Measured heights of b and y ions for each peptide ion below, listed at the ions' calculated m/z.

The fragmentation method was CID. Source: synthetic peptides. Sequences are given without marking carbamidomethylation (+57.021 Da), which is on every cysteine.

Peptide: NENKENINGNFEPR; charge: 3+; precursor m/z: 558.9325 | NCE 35
175.119=19 (y1)
244.093=173 (b2)
272.172=481 (y2)
274.645=19 (y4++)
331.666=58 (y5++)
358.136=19 (b3)
360.177=19 (y6++)
365.162=58 (b6++)
401.214=269 (y3)
417.199=250 (y7++)
421.704=269 (b7++)
473.741=154 (y8++)
478.725=346 (b8++)
486.231=19 (b4)
507.236=135 (b9++)
530.762=58 (y9++)
548.283=596 (y4)
615.273=58 (b5)
637.792=212 (b11++)
659.331=96 (y11++)
662.326=212 (y5)
702.313=231 (b12++)
716.352=1000 (y12++)
719.347=461 (y6)
729.316=289 (b6)
780.874=77 (y13++)
833.390=423 (y7)
842.400=231 (b7)
956.443=19 (b8)

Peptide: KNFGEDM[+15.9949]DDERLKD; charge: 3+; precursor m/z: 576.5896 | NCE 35
243.145=20 (b2)
262.140=30 (y2)
266.166=30 (y4++)
330.687=150 (y5++)
375.224=10 (y3)
388.201=80 (y6++)
390.214=20 (b3)
419.674=20 (b7++)
445.714=20 (y7++)
477.187=10 (b8++)
519.232=230 (y8++)
531.325=30 (y4)
534.701=10 (b9++)
641.267=20 (y10++)
660.367=50 (y5)
669.778=150 (y11++)
677.272=50 (b11++)
691.305=120 (b6)
733.814=190 (b12++)
743.312=310 (y12++)
775.394=40 (y6)
797.862=110 (b13++)
800.333=1000 (y13++)
890.421=40 (y7)
953.367=40 (b8)
1037.457=20 (y8)
1068.394=50 (b9)
1338.548=10 (y11)

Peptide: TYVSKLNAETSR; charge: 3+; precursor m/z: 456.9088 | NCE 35
265.118=130 (b2)
364.187=20 (b3)
503.270=110 (y9++)
503.764=60 (b9++)
552.804=1000 (y10++)
634.336=20 (y11++)

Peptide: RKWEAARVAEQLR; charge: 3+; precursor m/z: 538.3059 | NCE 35
175.119=110 (y1)
285.203=10 (b2)
288.203=40 (y2)
336.185=10 (b5++)
358.208=10 (y6++)
371.703=20 (b6++)
416.262=200 (y3)
436.259=40 (y7++)
449.754=170 (b7++)
471.283=50 (b3)
499.288=30 (b8++)
507.296=1000 (y9++)
545.304=80 (y4)
571.817=130 (y10++)
599.328=460 (b10++)
600.325=380 (b4)
616.341=260 (y5)
663.357=250 (b11++)
664.857=410 (y11++)
671.362=30 (b5)
715.410=290 (y6)
719.899=440 (b12++)
728.905=720 (y12++)
742.399=60 (b6)

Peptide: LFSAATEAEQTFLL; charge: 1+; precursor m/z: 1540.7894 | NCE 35
720.356=143 (b7)
821.440=71 (y7)
920.436=357 (b9)
950.483=643 (y8)
1048.495=428 (b10)
1051.531=143 (y9)
1149.542=786 (b11)
1280.637=1000 (y12)
1296.611=500 (b12)
1409.695=428 (b13)

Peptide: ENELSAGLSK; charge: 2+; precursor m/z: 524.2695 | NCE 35
234.145=200 (y2)
244.093=20 (b2)
338.205=60 (y7++)
347.229=50 (y3)
373.135=40 (b3)
402.727=20 (y8++)
404.250=320 (y4)
475.287=420 (y5)
486.219=30 (b4)
562.320=1000 (y6)
573.251=10 (b5)
675.404=260 (y7)
804.446=100 (y8)
814.394=20 (b8)

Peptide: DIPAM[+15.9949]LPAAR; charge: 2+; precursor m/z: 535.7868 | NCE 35
229.118=10 (b2)
414.246=20 (y4)
421.731=1000 (y8++)
527.330=20 (y5)
657.328=10 (b6)
842.455=60 (y8)

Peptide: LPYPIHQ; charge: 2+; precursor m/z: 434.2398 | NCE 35
147.076=60 (y1)
211.144=100 (b2)
247.640=10 (y4++)
284.135=30 (y2)
329.171=310 (y5++)
361.205=30 (b6++)
374.207=120 (b3)
377.698=1000 (y6++)
397.219=20 (y3)
494.272=300 (y4)
584.344=20 (b5)
657.336=290 (y5)
721.403=160 (b6)
754.388=90 (y6)